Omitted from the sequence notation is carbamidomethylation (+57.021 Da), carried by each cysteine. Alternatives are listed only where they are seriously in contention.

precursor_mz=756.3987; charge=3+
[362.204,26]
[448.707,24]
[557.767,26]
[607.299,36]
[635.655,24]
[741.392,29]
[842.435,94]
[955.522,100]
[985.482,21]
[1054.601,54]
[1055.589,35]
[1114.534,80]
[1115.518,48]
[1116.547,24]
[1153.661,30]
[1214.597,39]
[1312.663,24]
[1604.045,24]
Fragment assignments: none
Proposed sequence: no reliable match

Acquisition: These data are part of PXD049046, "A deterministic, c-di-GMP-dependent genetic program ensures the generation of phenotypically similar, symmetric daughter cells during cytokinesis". Organism: Myxococcus xanthus. Sample details: material: cells; treatment: biotin 100 µM and cephalexin 35 µg/ml; time: 4 h; medium: 1% CTT liquid medium; extract: streptavidin enrichment of biotinylated proteins, on-bead tryptic digest. Protein cleavage by trypsin. Mass spectrometer: Orbitrap Exploris 480. Fragmentation method: HCD.